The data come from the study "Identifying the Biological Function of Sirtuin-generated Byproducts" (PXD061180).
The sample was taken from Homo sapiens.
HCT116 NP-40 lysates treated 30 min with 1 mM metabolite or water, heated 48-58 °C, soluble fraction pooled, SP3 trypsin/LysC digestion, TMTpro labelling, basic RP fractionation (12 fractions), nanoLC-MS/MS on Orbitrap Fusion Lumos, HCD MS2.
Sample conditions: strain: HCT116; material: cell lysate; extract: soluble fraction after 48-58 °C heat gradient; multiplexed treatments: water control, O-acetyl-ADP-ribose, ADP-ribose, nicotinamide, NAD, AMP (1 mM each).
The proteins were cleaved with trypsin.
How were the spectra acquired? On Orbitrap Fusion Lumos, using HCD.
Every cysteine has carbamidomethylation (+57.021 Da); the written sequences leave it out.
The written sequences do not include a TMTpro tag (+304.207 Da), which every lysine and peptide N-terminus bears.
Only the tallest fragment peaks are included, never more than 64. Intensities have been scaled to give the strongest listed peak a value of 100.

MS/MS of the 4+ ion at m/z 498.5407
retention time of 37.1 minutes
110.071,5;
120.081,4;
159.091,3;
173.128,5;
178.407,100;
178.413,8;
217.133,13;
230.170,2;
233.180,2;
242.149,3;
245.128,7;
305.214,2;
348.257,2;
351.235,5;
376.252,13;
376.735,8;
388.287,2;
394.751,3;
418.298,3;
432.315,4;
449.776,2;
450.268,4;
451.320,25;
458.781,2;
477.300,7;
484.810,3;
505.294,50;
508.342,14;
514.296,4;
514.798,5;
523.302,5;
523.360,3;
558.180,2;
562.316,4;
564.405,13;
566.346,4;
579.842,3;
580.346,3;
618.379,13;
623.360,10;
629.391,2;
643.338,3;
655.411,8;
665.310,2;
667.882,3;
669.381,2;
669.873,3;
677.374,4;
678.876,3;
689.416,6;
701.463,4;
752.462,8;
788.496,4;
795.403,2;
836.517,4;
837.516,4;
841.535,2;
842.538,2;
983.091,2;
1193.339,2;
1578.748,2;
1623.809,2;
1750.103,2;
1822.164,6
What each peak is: y1+ +K at 451.32, y2+ +L at 564.41, y3+ +H at 701.46, y3++ at 351.24, y4+ +S at 788.50, y4++ at 394.75, y5++ +Q at 458.78, y6++ +E at 523.30, y7++ +L at 579.84, y8++ +S at 623.36, b1+ +A at 376.25, b2+ +E at 505.29, b3+ +L at 618.38, y5-H2O++ at 449.78, y5-NH3++ at 450.27, y6-H2O++ at 514.30, y9-NH3++ at 678.88, a1+ at 348.26, a2+ at 477.30, imm H at 110.07, intact tag at 305.21, y7++ 13C at 580.35
Peptide candidates:
* AELQSLEQSHLK (prob. 0.99)
Elemental formula: C75[13C]14H149N19[15N]4O27 | Calculated monoisotopic mass: 1990.1344 Da | Precursor error: -0.4 ppm | Bonds covered: 11 of 11 | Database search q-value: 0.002 | Taxon: Homo sapiens | Neutral mass: 1990.134 Da | Order taken from the database: none